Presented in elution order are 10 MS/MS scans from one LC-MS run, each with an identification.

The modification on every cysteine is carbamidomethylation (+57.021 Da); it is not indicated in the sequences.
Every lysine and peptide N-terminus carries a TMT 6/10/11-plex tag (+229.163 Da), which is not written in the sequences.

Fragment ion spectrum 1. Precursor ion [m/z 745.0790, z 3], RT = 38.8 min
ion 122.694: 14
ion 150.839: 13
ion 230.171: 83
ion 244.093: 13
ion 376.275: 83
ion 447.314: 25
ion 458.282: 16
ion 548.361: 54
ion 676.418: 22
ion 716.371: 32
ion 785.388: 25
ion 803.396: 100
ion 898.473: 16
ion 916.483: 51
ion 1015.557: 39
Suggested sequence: EVEESIVVTNEVQTAK
Conf.: 99%
Modifications: only the fixed ones
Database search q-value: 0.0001
Labelled peaks:
803.396  b_5
230.171  cleaved tag
376.275  y_1
548.361  y_3
916.483  b_6
1015.557  b_7
716.371  b_4
785.388  b_5-H2O
447.314  y_2
676.418  y_4
898.473  b_6-H2O
458.282  b_2
244.093  int NE

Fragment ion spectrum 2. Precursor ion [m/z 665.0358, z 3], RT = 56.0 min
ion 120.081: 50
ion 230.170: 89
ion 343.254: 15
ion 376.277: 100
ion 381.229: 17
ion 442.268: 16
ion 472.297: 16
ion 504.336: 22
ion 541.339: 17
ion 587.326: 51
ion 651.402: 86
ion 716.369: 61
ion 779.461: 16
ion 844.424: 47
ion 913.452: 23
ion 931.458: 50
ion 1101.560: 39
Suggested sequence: IEDEQSLGIQFQK
Conf.: 99%
Modifications: only the fixed ones
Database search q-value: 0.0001
Labelled peaks:
376.277  y_1
230.170  cleaved tag
651.402  y_3
716.369  b_4
587.326  b_3
120.081  Imm-F
931.458  b_6
844.424  b_5
1101.560  b_8
913.452  b_6-H2O
504.336  y_2
472.297  b_2
779.461  y_4
343.254  b_1

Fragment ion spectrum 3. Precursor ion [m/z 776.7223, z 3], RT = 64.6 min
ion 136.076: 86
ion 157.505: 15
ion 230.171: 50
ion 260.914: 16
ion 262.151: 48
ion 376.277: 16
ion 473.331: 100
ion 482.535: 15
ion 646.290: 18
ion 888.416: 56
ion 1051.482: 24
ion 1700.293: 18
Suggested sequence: GDEDELYVDIGAYGEPK
Conf.: 90%
Modifications: only the fixed ones
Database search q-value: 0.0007
Labelled peaks:
473.331  y_2
136.076  Imm-Y
888.416  b_6
230.171  cleaved tag
1051.482  b_7
646.290  b_4
376.277  y_1

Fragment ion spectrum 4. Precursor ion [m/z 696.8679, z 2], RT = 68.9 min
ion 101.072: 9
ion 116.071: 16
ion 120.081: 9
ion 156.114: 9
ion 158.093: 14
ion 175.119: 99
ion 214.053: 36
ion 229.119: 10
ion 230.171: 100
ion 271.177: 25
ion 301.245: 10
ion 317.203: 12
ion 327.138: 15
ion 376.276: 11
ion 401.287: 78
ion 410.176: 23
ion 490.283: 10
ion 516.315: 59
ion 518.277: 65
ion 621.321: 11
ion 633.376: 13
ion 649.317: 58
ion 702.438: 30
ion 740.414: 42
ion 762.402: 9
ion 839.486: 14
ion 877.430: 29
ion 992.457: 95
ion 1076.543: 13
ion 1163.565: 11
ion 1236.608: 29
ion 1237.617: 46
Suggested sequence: SSNMLDDILR
Conf.: 99%
Modifications: only the fixed ones
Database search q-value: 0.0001
Labelled peaks:
230.171  cleaved tag
175.119  y_1
992.457  b_7
401.287  y_3
518.277  b_3
516.315  y_4
649.317  b_4
877.430  b_6
271.177  y_2-NH3
158.093  y_1-NH3
1076.543  y_9
317.203  b_1
621.321  a_4
229.119  int LD
490.283  a_3
762.402  b_5

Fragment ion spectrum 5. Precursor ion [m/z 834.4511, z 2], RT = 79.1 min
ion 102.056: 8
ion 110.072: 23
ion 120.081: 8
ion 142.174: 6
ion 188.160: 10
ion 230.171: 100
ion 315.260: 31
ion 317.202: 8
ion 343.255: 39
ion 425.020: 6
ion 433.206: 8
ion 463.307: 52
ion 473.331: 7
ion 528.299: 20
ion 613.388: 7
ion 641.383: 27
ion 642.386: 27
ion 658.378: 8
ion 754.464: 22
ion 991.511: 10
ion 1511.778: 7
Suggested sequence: LWEFGEVDSK
Conf.: 90%
Modifications: only the fixed ones
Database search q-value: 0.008
Labelled peaks:
230.171  cleaved tag
463.307  y_2
343.255  b_1
315.260  a_1
991.511  b_6
102.056  Imm-E
658.378  b_3
120.081  Imm-F
433.206  int FGEV

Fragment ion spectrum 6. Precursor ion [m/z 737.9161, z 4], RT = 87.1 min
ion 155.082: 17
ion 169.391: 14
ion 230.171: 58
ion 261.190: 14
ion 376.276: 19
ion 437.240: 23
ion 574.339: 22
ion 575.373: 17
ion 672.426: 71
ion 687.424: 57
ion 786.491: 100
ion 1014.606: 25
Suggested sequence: LSGSIVVEPPIEIDETTPGLPQAK
Conf.: 90%
Modifications: only the fixed ones
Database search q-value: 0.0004
Labelled peaks:
786.491  b_6
672.426  y_4
230.171  cleaved tag
687.424  b_5
1014.606  b_8
437.240  int EPPI
574.339  b_4
376.276  y_1
575.373  y_3
155.082  int PG

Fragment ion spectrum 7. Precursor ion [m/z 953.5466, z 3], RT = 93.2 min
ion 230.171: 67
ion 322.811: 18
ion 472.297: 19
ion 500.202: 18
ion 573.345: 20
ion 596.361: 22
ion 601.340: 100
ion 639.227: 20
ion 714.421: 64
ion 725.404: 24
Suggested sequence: IEEIPEVPLVVDDKVEGYK
Conf.: 90%
Modifications: only the fixed ones
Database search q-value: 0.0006
Labelled peaks:
601.340  b_3
230.171  cleaved tag
714.421  b_4
725.404  y_4
596.361  y_3
573.345  a_3
472.297  b_2

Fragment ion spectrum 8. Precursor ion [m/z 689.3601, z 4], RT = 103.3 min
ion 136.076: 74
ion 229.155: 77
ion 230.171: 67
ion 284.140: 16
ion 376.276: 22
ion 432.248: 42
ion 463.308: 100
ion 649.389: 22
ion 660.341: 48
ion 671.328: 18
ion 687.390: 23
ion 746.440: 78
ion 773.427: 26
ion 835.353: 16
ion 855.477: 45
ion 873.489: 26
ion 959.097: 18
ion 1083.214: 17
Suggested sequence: AMPMLSSQDNEVTYLVPWSK
Conf.: 90%
Modifications: only the fixed ones
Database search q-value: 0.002
Labelled peaks:
463.308  y_2
746.440  y_4
136.076  Imm-Y
230.171  cleaved tag
660.341  b_4
432.248  b_2
773.427  b_5
649.389  y_3
376.276  y_1
284.140  int PW

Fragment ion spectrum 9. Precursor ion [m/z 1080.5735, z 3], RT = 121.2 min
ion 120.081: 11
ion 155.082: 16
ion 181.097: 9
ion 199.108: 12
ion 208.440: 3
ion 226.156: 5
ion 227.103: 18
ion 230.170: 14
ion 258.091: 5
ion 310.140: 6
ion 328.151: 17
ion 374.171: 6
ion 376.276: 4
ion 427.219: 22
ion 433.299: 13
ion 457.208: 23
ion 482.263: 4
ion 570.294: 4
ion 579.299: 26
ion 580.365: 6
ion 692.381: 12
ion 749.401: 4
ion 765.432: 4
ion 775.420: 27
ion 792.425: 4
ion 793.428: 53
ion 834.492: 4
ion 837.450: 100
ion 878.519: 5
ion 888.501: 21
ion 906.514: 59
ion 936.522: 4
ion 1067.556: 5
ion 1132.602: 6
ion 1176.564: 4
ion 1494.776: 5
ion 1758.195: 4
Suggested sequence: FSDLTIPEFTLPGVPTEVMVPCFGK
Conf.: 90%
Modifications: only the fixed ones
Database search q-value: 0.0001
Labelled peaks:
837.450  y_5
906.514  b_6
793.428  b_5
775.420  b_5-H2O
579.299  b_3
427.219  int VPTE
888.501  b_6-H2O
227.103  int PE
328.151  int PTE
155.082  int PG
230.170  cleaved tag
433.299  y_2
692.381  b_4
199.108  int PT
120.081  Imm-F
181.097  int PT-H2O
1132.602  b_8
310.140  int PTE-H2O
374.171  int PEF
580.365  y_3
258.091  int PC
878.519  a_6
1067.556  y_7
936.522  y_6
376.276  y_1
765.432  a_5

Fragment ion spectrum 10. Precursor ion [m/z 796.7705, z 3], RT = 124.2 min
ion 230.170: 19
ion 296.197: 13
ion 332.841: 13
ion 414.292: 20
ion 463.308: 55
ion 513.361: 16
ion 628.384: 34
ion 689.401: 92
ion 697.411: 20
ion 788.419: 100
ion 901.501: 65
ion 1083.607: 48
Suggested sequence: AIVDCIISIIEENPESK
Conf.: 90%
Modifications: only the fixed ones
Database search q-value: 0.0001
Labelled peaks:
788.419  b_5
689.401  y_4
901.501  b_6
463.308  y_2
1083.607  b_8-H2O
628.384  b_4
414.292  b_2
230.170  cleaved tag
513.361  b_3

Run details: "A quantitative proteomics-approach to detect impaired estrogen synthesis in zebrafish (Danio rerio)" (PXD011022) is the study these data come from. Organism(s): Danio rerio. Tissue homogenized in urea/thiourea/CHAPS/TEAB; TCEP reduction, iodoacetamide alkylation, overnight trypsin digestion; TMT-6plex labelling and pooling; nanoLC gradient 5–95% acetonitrile, data-dependent acquisition on Q Exactive. Conditions of this sample: material: liver; time: 21 days exposure. Proteins were proteolysed with trypsin. Measured on Q Exactive.